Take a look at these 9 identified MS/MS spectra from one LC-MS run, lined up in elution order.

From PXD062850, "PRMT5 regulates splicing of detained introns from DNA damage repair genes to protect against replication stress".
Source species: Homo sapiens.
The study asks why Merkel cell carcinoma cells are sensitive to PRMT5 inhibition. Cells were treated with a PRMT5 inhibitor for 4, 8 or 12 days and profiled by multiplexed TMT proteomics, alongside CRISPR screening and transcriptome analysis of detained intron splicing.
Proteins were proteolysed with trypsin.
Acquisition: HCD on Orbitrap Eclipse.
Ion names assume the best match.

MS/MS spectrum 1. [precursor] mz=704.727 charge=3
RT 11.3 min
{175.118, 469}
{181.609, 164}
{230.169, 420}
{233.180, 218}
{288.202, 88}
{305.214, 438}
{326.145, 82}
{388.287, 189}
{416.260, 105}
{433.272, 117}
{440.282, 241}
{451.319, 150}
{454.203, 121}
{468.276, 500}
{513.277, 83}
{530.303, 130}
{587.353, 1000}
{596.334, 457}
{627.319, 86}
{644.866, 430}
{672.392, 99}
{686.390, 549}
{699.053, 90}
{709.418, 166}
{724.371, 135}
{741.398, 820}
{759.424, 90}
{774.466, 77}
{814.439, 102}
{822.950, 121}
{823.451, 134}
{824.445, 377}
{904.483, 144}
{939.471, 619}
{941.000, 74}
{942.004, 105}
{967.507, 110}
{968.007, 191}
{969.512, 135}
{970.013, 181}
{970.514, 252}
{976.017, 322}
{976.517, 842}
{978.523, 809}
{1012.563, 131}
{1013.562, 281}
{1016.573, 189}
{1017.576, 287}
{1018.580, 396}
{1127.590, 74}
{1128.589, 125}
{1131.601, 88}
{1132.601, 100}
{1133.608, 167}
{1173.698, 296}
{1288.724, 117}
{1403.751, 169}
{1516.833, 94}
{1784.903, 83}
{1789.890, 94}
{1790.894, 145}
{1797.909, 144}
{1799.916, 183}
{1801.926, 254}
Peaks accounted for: y(1) +R = 175.118 | y(2) +I = 288.202 | y(3) +Q = 416.260 | y(4) +N = 530.303 | y(6) +PN = 741.398 | y(7) +K(+304.21) = 1173.698 | y(7) 2+ = 587.353 | y(8) +D = 1288.724 | y(8) 2+ = 644.866 | y(9) +D = 1403.751 | y(10) +I = 1516.833 | y(11) 2+ +Q = 822.950 | b(1) +(+304.21)-Y = 468.276 | b(2) +Q = 596.334 | b(3) +I = 709.418 | b(4) +D = 824.445 | b(5) +D = 939.471 | b(6) 2+ +K(+304.21) = 686.390 | y(4)-NH3 = 513.277 | y(5)-NH3 = 627.319 | y(6)-NH3 = 724.371 | y(11)-NH3 2+ = 814.439 | a(1) = 440.282 | parent-NH3 3+ = 699.053 | internal PNN = 326.145 | internal PNNQ = 454.203 | whole tag = 305.214 | y(11) 2+ M+1 = 823.451
Leading candidate: (+304.21)-YQIDDK(+304.21)PNNQIR
How sure: very high

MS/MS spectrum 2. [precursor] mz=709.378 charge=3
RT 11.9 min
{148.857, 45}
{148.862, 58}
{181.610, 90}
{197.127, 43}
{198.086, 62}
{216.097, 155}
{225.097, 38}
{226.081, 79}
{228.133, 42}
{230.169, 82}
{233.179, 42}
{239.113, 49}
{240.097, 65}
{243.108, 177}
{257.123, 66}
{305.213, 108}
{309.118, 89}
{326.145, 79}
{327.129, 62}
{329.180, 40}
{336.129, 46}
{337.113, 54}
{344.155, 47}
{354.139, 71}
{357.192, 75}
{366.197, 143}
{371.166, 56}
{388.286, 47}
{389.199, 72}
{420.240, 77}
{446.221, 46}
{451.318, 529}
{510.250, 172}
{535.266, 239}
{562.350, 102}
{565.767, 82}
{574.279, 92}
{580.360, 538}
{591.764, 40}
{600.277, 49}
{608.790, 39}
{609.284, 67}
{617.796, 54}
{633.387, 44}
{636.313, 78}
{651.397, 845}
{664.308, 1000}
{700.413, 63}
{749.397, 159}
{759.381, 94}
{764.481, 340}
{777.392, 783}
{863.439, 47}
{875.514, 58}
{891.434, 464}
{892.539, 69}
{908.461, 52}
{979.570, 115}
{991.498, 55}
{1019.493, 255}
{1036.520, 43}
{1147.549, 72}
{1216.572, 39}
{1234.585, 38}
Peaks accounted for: y(1) +K(+304.21) = 451.318 | y(2) +E = 580.360 | y(3) +A = 651.397 | y(4) +L = 764.481 | y(5) +Q = 892.539 | y(6) +S = 979.570 | b(1) +(+304.21)-D = 420.240 | b(2) +D = 535.266 | b(3) +E = 664.308 | b(4) +I = 777.392 | b(5) +N = 891.434 | b(6) +Q = 1019.493 | b(7) +Q = 1147.549 | b(8) +S = 1234.585 | y(2)-H2O = 562.350 | y(3)-H2O = 633.387 | y(5)-NH3 = 875.514 | b(4)-H2O = 759.381 | b(8)-H2O = 1216.572 | a(3) = 636.313 | a(4) = 749.397 | a(5) = 863.439 | a(6) = 991.498 | internal QS-H2O = 198.086 | internal QS = 216.097 | internal IN = 228.133 | internal NQ = 243.108 | internal QQ = 257.123 | internal QQS-H2O = 326.145 | internal SQL = 329.180 | internal QQS = 344.155 | internal NQQ = 371.166 | whole tag = 305.213
Leading candidate: (+304.21)-DDEINQQSQLAEK(+304.21)
How sure: very high

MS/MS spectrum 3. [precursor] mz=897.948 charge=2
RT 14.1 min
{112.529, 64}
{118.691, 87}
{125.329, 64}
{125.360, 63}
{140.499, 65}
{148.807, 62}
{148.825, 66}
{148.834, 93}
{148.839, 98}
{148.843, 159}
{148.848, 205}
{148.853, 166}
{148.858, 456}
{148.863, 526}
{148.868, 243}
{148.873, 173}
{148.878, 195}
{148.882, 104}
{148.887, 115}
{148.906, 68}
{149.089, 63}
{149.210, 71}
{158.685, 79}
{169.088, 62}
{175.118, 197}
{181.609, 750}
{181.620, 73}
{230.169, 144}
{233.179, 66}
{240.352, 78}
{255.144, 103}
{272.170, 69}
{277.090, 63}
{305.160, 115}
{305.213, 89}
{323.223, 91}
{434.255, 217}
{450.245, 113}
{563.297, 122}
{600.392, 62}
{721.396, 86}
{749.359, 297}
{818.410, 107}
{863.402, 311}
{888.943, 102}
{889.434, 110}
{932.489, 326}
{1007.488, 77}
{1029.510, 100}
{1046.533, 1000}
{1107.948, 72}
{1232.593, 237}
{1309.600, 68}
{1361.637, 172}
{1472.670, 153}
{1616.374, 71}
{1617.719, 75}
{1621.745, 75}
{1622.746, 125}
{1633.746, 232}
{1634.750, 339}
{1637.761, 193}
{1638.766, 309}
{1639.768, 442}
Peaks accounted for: y(1) +R = 175.118 | y(4) +GAF = 450.245 | y(7) +TGI = 721.396 | y(9) +PN = 932.489 | y(10) +N = 1046.533 | y(13) +EAD = 1361.637 | b(1) +(+304.21)-E = 434.255 | b(2) +E = 563.297 | b(4) +AD = 749.359 | b(5) +N = 863.402 | y(2)-NH3 = 305.160 | y(8)-NH3 = 818.410 | y(10)-NH3 = 1029.510 | parent-H2O 2+ = 888.943 | parent-NH3 2+ = 889.434 | whole tag = 305.213
Leading candidate: (+304.21)-EEADNPNTGIGAFR
How sure: very high

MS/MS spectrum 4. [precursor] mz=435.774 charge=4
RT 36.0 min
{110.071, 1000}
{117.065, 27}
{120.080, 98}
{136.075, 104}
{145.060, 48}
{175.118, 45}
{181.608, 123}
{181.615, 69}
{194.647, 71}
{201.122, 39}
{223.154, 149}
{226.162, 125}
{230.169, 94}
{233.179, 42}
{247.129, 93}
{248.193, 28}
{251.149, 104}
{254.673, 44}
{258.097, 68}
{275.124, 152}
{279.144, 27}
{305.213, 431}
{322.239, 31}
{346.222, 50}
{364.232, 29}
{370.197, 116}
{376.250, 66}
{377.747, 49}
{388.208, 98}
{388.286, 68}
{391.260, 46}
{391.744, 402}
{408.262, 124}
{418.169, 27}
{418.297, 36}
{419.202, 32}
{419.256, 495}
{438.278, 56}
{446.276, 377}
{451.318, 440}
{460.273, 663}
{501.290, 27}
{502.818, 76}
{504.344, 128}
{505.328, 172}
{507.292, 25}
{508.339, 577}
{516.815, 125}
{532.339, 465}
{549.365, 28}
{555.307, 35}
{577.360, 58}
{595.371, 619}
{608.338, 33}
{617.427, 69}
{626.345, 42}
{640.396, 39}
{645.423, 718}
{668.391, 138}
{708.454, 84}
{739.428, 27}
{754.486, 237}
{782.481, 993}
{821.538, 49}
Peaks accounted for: y(1) +K(+304.21) = 451.318 | y(1) 2+ = 226.162 | y(2) +G = 508.339 | y(2) 2+ = 254.673 | y(3) +S = 595.371 | y(4) +L = 708.454 | y(5) +I = 821.538 | b(1) +(+304.21)-N = 419.256 | b(2) +L = 532.339 | b(3) +L = 645.423 | b(4) +H = 782.481 | b(4) 2+ = 391.744 | b(5) 2+ +H = 460.273 | b(6) 2+ +I = 516.815 | y(3)-H2O = 577.360 | a(1) = 391.260 | a(2) = 504.344 | a(3) = 617.427 | a(4) = 754.486 | internal SG-CO = 117.065 | internal SG = 145.060 | internal LS = 201.122 | internal LH-CO = 223.154 | internal HH-CO = 247.129 | internal LH = 251.149 | internal HH = 275.124 | internal LLH = 364.232 | internal LHH = 388.208 | internal LLHH = 501.290 | imm H = 110.071 | whole tag = 305.213
Leading candidate: (+304.21)-NLLHHILSGK(+304.21)
How sure: very high

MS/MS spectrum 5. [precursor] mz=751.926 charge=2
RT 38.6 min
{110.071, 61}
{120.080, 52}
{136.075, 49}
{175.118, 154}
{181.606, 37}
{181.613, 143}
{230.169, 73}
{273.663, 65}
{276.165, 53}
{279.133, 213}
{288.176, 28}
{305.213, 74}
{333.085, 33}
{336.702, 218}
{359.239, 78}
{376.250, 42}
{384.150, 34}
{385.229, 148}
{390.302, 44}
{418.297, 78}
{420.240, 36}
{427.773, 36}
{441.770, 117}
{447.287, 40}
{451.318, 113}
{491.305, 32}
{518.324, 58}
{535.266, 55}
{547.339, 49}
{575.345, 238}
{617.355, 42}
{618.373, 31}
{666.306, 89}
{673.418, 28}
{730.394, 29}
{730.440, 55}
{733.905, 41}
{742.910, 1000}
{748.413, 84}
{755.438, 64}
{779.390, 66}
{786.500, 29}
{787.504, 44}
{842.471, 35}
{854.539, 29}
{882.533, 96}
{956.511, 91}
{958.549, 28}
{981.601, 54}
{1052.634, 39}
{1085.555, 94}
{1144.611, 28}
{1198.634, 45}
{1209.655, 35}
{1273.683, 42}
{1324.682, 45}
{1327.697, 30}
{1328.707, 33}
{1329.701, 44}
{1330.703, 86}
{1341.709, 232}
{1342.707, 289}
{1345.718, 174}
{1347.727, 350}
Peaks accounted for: y(1) +R = 175.118 | y(3) +AL = 359.239 | y(7) = 755.438 | y(8) +S = 842.471 | y(9) +N = 956.511 | y(10) +E = 1085.555 | b(1) +(+304.21)-L = 418.297 | b(2) +E = 547.339 | b(4) +NS = 748.413 | b(6) +PL = 958.549 | b(8) +GE = 1144.611 | a(1) = 390.302 | whole tag = 305.213
Leading candidate: (+304.21)-LENSPLGEALR
How sure: very high

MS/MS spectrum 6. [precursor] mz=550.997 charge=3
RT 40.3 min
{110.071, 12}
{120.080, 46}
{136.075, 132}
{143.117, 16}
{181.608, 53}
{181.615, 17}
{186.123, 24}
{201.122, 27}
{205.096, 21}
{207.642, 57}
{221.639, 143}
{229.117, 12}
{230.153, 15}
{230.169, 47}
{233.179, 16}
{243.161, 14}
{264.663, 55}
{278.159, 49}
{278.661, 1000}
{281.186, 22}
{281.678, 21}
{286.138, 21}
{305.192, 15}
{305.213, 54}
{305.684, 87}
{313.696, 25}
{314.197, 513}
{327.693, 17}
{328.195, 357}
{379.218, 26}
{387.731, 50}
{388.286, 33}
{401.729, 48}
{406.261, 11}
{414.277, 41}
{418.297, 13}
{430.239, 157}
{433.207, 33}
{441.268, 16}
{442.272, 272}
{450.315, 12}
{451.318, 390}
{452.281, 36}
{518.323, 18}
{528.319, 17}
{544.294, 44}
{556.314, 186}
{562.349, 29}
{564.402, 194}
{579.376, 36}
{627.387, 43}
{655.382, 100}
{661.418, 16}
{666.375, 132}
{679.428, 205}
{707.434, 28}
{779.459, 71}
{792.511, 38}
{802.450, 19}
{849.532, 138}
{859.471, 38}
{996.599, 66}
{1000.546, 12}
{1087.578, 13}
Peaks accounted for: y(1) +K(+304.21) = 451.318 | y(2) +L = 564.402 | y(3) +D = 679.428 | y(4) +L = 792.511 | y(5) +G = 849.532 | y(6) +F = 996.599 | b(1) +(+304.21)-H = 442.272 | b(1) 2+ = 221.639 | b(2) +N = 556.314 | b(2) 2+ = 278.661 | b(3) +V = 655.382 | b(3) 2+ = 328.195 | b(4) +F = 802.450 | b(4) 2+ = 401.729 | b(5) +G = 859.471 | b(5) 2+ = 430.239 | b(7) +LD = 1087.578 | b(7) 2+ = 544.294 | y(3)-H2O = 661.418 | a(1) = 414.277 | a(2) = 528.319 | a(3) = 627.387 | internal LD-CO = 201.122 | internal FG = 205.096 | internal LD = 229.117 | internal GLD = 286.138 | internal FGLD = 433.207 | imm H = 110.071 | imm F = 120.080 | whole tag = 305.213
Leading candidate: (+304.21)-HNVFGLDLK(+304.21)
How sure: very high

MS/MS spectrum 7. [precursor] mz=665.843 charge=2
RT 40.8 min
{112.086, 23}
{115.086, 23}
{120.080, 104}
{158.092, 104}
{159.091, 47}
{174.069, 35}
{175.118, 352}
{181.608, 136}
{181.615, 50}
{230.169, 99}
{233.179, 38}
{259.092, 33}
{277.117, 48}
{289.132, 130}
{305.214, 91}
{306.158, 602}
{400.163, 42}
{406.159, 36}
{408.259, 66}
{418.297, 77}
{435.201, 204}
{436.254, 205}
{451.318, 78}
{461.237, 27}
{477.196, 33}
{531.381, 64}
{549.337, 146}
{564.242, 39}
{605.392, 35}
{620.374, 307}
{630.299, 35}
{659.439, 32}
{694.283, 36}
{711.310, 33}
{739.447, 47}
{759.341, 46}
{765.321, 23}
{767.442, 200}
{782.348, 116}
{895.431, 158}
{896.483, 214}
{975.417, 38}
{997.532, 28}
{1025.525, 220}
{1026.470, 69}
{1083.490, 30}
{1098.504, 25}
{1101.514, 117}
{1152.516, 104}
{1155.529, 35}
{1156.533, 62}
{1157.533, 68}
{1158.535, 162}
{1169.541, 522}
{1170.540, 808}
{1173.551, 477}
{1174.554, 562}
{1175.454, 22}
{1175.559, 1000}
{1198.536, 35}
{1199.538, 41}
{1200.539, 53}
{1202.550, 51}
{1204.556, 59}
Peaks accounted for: y(1) +R = 175.118 | y(2) +M = 306.158 | y(3) +E = 435.201 | y(4) +E = 564.242 | y(5) +F = 711.310 | y(6) +A = 782.348 | y(7) +L = 895.431 | b(1) +(+304.21)-M = 436.254 | b(2) +L = 549.337 | b(3) +A = 620.374 | b(4) +F = 767.442 | b(5) +E = 896.483 | b(6) +E = 1025.525 | y(1)-NH3 = 158.092 | y(2)-NH3 = 289.132 | y(5)-NH3 = 694.283 | y(6)-NH3 = 765.321 | a(1) = 408.259 | a(4) = 739.447 | a(6) = 997.532 | internal FEE = 406.159 | internal LAFE = 461.237 | internal AFEE = 477.196 | imm R-NH3 = 112.086 | imm F = 120.080 | whole tag = 305.214
Leading candidate: (+304.21)-MLAFEEMR
How sure: very high

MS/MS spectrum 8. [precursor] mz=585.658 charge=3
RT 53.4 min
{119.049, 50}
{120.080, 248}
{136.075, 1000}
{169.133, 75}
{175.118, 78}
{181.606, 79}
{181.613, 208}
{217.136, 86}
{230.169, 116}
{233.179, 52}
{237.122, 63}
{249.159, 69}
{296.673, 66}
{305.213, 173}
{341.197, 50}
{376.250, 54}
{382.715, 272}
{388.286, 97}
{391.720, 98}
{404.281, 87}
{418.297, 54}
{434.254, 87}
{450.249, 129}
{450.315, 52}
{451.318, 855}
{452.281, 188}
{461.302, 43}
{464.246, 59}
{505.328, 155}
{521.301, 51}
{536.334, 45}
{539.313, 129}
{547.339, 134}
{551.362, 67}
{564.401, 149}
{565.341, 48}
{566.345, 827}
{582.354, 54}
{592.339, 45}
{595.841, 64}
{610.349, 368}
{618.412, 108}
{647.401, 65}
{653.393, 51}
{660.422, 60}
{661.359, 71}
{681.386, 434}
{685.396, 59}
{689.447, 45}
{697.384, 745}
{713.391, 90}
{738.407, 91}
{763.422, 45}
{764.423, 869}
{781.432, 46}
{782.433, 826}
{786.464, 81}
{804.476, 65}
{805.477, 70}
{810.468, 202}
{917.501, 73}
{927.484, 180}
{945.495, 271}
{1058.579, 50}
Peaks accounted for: y(1) +K(+304.21) = 451.318 | y(2) +D = 566.345 | y(3) +M = 697.384 | y(4) +L = 810.468 | b(1) +(+304.21)-F = 452.281 | b(2) +S = 539.313 | b(3) +A = 610.349 | b(4) +A = 681.386 | b(5) +T = 782.433 | b(6) +Y = 945.495 | b(7) +L = 1058.579 | b(2)-H2O = 521.301 | b(3)-H2O = 592.339 | b(5)-H2O = 764.423 | b(6)-H2O = 927.484 | a(3) = 582.354 | a(4) = 653.393 | a(6) = 917.501 | imm F = 120.080 | imm Y = 136.075 | whole tag = 305.213
Leading candidate: (+304.21)-FSAATYLMDK(+304.21)
How sure: very high

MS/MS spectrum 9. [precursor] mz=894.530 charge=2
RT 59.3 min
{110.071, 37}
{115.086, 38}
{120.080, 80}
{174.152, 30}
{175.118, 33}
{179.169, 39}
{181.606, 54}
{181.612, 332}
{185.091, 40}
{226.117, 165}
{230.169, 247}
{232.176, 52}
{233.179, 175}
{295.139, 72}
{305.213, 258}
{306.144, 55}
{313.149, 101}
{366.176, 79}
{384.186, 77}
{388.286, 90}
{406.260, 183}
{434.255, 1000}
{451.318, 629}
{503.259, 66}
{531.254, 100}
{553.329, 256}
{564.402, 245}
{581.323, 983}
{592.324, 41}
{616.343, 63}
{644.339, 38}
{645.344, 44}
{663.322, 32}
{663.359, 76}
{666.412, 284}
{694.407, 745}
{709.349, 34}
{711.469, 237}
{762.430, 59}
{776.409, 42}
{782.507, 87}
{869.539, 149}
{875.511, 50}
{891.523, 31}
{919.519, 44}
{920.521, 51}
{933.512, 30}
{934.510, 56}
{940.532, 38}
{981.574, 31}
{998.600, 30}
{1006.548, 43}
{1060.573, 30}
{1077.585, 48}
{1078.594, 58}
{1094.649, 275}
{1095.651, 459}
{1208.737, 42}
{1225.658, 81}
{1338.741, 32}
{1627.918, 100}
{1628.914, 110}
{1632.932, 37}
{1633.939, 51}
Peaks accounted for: y(1) +K(+304.21) = 451.318 | y(2) +L = 564.402 | y(3) +F = 711.469 | y(4) +A = 782.507 | y(5) +S = 869.539 | y(7) +PQ = 1094.649 | b(1) +(+304.21)-E = 434.255 | b(2) +F = 581.323 | b(3) +L = 694.407 | b(5) +PQ = 919.519 | b(6) +S = 1006.548 | b(7) +A = 1077.585 | a(1) = 406.260 | a(2) = 553.329 | a(3) = 666.412 | a(5) = 891.523 | internal PQ = 226.117 | internal PQS-H2O = 295.139 | internal SAF = 306.144 | internal PQS = 313.149 | internal PQSA = 384.186 | internal PQSAF = 531.254 | internal PQSAFL = 644.339 | imm F = 120.080 | whole tag = 305.213 | b(5) M+1 = 920.521 | b(7) M+1 = 1078.594
Leading candidate: (+304.21)-EFLPQSAFLK(+304.21)
How sure: very high